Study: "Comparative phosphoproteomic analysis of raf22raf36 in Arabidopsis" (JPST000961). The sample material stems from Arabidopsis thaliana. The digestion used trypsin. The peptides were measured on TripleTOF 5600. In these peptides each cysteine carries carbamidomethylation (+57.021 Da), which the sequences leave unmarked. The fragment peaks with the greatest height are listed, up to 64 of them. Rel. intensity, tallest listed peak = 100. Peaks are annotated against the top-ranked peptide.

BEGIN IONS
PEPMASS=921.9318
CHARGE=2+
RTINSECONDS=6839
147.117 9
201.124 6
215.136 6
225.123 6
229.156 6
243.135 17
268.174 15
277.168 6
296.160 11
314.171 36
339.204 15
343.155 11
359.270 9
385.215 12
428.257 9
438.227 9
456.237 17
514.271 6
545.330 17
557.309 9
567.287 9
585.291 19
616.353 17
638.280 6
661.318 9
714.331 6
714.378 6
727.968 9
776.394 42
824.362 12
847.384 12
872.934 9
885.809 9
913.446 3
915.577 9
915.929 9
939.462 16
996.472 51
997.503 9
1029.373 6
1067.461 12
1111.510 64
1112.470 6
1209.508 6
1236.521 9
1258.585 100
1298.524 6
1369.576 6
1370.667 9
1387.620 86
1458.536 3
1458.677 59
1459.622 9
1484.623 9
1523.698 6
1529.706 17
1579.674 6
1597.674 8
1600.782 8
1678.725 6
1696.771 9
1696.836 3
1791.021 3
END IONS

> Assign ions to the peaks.
359.270 y3 +LVK, 545.330 y5 +GE, 776.394 y7 +CA, 939.462 y8 +Y, 996.472 y9 +G, 1111.510 y10 +D, 1258.585 y11 +F, 1387.620 y12 +E, 1458.677 y13 +A, 1529.706 y14 +A, 243.135 b2 +EL, 314.171 b3 +A, 385.215 b4 +A, 456.237 b5 +A, 585.291 b6 +E, 847.384 b8 +FD, 1067.461 b10 +GY, 1298.524 b12 +CA, 1484.623 b14 +GE, 1597.674 b15 +L, 1696.771 b16 +V, 229.156 y2-NH3, 225.123 b2-H2O, 296.160 b3-H2O, 438.227 b5-H2O, 567.287 b6-H2O, 1209.508 b11-H2O, 1579.674 b15-H2O, 1678.725 b16-H2O, 215.136 a2

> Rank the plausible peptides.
{"ELAAAEFDGYCAGELVK": 0.99}

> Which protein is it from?
Nucleoid-associated protein At2g24020, chloroplastic (STIC2, O82230), residues 99 to 115.